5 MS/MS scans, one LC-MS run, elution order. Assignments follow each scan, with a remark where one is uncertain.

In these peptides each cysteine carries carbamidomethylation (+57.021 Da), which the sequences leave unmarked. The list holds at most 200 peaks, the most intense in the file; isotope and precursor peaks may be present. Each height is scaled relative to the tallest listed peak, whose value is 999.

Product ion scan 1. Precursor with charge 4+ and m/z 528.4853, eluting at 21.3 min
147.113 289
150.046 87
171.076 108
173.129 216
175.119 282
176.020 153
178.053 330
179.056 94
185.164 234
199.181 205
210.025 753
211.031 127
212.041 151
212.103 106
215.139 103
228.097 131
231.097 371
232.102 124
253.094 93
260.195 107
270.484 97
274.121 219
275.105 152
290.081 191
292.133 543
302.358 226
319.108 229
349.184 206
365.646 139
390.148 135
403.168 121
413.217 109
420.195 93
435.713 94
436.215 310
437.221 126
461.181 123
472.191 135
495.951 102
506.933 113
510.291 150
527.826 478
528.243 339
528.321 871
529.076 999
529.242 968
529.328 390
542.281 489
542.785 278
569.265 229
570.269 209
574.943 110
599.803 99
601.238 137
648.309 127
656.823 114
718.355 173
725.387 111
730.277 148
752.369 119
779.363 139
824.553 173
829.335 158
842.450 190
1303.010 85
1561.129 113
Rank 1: LCECSFNDPNAKEM(ox)HLK with an M+2 precursor
Conf.: 80%
Observed mass: 2109.912 Da (M+2 peak)
Fragment assignments: 147.11 y1, 260.20 y2, 274.12 b2, 403.17 b3, 542.28 y9(2+), 542.79 y9(2+) 13C, 599.80 y10(2+), 648.31 y11-17(2+), 656.82 y11(2+)

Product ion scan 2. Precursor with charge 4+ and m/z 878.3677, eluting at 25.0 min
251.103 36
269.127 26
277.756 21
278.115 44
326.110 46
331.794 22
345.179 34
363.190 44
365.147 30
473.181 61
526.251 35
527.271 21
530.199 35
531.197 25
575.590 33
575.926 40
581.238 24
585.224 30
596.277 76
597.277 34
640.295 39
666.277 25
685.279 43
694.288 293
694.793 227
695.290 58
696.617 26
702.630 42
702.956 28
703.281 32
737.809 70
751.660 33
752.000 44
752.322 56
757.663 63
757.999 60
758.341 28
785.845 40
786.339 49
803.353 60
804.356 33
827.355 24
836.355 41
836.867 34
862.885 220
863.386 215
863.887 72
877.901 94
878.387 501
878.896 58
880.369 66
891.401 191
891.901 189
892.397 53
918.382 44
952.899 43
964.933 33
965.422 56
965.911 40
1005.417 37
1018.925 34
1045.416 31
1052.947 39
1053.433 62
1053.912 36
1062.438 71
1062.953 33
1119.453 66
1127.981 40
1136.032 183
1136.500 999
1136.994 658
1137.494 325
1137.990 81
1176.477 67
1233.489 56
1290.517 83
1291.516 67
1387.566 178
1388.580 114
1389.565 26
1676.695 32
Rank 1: Q(deam)KGYNHGQGSYSYSNSYNSPGGGGGSDYNYESK
Conf.: 50%
Runners-up: QKGYNHGQGSYSYSNSYNSPGGGGGSDYNYESK with an M+1 precursor 15%; QKGYNHGQGSYSYSN(deam)SYNSPGGGGGSDYNYESK 10%; QKGYN(deam)HGQGSYSYSNSYNSPGGGGGSDYNYESK 10%
From protein: Interleukin enhancer-binding factor 3 (ILF3, Q12906)
Organism: Homo sapiens
Observed mass: 3509.442 Da
Fragment assignments for the leading candidate: 345.18 y3-18, 363.19 y3, 365.15 int(YSN), 526.25 y4, 640.30 y5, 685.28 y14-18(2+), 694.29 y14(2+), 694.79 y14(2+) 13C, 695.29 y14(2+) 13C2, 737.81 y15(2+), 786.34 b7, 803.35 y6, 804.36 y6 13C, 836.87 b15(2+), 880.37 b16(2+), 918.38 y7, 952.90 b17-18(2+), 1005.42 y8, 1018.93 b18(2+), 1045.42 y9-17, 1053.43 b19-18(2+), 1053.91 b19-17(2+), 1062.44 y9, 1119.45 y10, 1176.48 y11, 1233.49 y12, 1290.52 y13, 1291.52 y13 13C, 1387.57 y14, 1388.58 y14 13C

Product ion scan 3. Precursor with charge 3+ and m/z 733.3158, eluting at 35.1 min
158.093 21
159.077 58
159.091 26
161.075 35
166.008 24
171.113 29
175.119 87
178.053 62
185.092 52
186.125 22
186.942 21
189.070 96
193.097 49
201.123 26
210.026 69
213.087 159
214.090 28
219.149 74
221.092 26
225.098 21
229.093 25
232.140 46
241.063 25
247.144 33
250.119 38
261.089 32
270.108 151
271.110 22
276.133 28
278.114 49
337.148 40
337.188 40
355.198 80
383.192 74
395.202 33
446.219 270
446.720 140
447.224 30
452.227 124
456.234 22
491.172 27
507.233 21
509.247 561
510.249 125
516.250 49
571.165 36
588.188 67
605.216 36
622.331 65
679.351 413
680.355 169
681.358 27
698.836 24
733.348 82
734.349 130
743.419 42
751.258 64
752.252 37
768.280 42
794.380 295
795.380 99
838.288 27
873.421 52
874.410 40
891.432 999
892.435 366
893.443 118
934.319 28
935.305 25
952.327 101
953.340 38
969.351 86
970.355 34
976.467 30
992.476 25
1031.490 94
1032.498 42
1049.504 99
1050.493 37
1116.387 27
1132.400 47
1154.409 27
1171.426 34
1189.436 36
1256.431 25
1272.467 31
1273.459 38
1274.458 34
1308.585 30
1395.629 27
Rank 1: MGM(ox)GNNYSGGYGTPDGLGGYGR with an M+1 precursor
Conf.: 80%
Observed mass: 2196.926 Da (M+1 peak)
Fragment assignments: 158.09 y1-17, 159.08 int(GT), 161.08 a2, 171.11 int(GL), 175.12 y1, 185.09 int(PD-28), 189.07 b2, 193.10 int(GY-28), 213.09 int(PD), 214.09 int(PD) 13C, 221.09 int(GY), 229.09 int(NN), 232.14 y2, 250.12 int(NY-28), 270.11 int(PDG), 271.11 int(PDG) 13C, 278.11 int(NY), 383.19 int(PDGL), 395.20 y3, 446.22 y9(2+), 446.72 y9(2+) 13C, 447.22 y9(2+) 13C2, 452.23 y4, 509.25 y5, 510.25 y5 13C, 516.25 y11-18(2+), 622.33 y6, 679.35 y7, 680.36 y7 13C, 681.36 y7 13C2, 794.38 y8, 795.38 y8 13C, 873.42 y9-18, 874.41 y9-17, 891.43 y9, 892.44 y9 13C, 893.44 y9 13C2, 992.48 y10, 1031.49 y11-18, 1032.50 y11-18 13C, 1049.50 y11, 1308.59 y14-18, 1395.63 y15-18

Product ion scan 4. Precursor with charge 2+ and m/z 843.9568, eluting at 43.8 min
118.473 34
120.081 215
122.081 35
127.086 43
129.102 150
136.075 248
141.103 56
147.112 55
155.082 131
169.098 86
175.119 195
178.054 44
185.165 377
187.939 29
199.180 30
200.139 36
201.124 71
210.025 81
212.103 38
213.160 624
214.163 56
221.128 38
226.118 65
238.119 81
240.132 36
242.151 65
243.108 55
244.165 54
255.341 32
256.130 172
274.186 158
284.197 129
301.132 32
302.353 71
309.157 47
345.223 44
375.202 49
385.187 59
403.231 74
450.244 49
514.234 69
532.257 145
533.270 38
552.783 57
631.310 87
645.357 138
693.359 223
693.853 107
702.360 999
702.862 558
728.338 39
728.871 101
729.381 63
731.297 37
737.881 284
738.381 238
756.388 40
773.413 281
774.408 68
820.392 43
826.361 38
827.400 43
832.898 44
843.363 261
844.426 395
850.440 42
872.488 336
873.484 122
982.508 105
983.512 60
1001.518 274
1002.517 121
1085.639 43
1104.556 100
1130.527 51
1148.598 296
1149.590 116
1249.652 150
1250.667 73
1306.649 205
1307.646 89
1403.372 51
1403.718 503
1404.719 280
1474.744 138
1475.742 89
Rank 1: IVAPGTFEVQIEEVR
Conf.: 99%
Backbone bonds with an ion: 12 of 14
From protein: Interleukin enhancer-binding factor 2 (ILF2, Q12905)
Organism: Homo sapiens
Observed mass: 1685.899 Da
Order not fixed by the main ion series: I1-V2, I11-E12
Fragment assignments: 120.08 imm(F), 127.09 int(PG-28), 141.10 int(AP-28), 155.08 int(PG), 169.10 int(AP), 175.12 y1, 185.17 a2, 213.16 b2, 214.16 b2 13C, 226.12 int(APG), 238.12 int(PGT-18), 242.15 int(QI), 256.13 int(PGT), 274.19 y2, 284.20 b3, 403.23 y3, 631.31 int(PGTFEV), 645.36 y5, 693.36 y12-18(2+), 702.36 y12(2+), 702.86 y12(2+) 13C, 728.87 y13-18(2+), 737.88 y13(2+), 738.38 y13(2+) 13C, 756.39 y6-17, 773.41 y6, 872.49 y7, 873.48 y7 13C, 1001.52 y8, 1002.52 y8 13C, 1148.60 y9, 1249.65 y10, 1306.65 y11, 1307.65 y11 13C, 1403.72 y12, 1404.72 y12 13C, 1474.74 y13, 1475.74 y13 13C

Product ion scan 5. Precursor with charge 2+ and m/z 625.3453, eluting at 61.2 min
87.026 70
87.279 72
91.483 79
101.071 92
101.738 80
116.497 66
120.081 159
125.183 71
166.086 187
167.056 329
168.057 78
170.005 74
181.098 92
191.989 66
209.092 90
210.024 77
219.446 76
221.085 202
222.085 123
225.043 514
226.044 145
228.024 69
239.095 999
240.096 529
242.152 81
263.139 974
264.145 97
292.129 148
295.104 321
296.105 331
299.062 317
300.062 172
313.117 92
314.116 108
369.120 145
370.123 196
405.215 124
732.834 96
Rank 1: YQLLQLVEPF
Conf.: 60%
Observed mass: 1248.676 Da
Fragment assignments: 101.07 imm(Q), 120.08 imm(F), 166.09 y1, 263.14 y2, 264.15 y2 13C, 292.13 b2, 405.22 b3

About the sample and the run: This sample is of Homo sapiens origin. The sample was digested using trypsin.